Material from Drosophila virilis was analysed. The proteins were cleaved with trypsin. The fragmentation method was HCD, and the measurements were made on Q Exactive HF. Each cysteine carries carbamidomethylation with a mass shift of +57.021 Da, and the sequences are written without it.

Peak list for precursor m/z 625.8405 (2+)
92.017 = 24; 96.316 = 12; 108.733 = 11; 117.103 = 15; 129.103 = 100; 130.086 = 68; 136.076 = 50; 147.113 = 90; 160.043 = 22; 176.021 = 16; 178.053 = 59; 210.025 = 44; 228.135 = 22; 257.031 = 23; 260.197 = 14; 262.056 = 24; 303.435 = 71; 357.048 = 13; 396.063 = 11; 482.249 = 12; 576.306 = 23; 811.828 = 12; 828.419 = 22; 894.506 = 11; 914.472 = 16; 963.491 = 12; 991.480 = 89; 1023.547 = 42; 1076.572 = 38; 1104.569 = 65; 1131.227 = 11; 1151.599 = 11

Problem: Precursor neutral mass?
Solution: 1249.666 Da. Working: subtract the proton mass 1.00728 from the m/z, then multiply by 2.

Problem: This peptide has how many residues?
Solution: Number of residues: 10.

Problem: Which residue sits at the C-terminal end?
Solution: Lysine, i.e. K.

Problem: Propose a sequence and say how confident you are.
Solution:
1. VQEDRLSYLK | 99%

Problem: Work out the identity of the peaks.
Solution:
y(1)-H2O 129.10
y(1) 147.11
b(8) 991.48
y(1)-NH3 130.09
b(9) 1104.57
Imm-Y 136.08
y(8) 1023.55
a(9) 1076.57
y(9)^2 576.31
b(7) 828.42
b(2) 228.14
y(2) 260.20
a(8) 963.49
y(9) 1151.60
y(7) 894.51

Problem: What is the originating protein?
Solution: procollagen-proline 4-dioxygenase (Dvir\GJ24502, B4LYM5), residues 54 to 63.

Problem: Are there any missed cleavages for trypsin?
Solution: The number of missed sites is 1: after R5.

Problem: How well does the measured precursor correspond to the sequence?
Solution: The deviation from the calculated m/z of 625.8406 is -0.2 ppm.

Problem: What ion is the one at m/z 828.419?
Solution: m/z 828.419 represents b(7), namely the first 7 residues (VQEDRLS), charge 1+.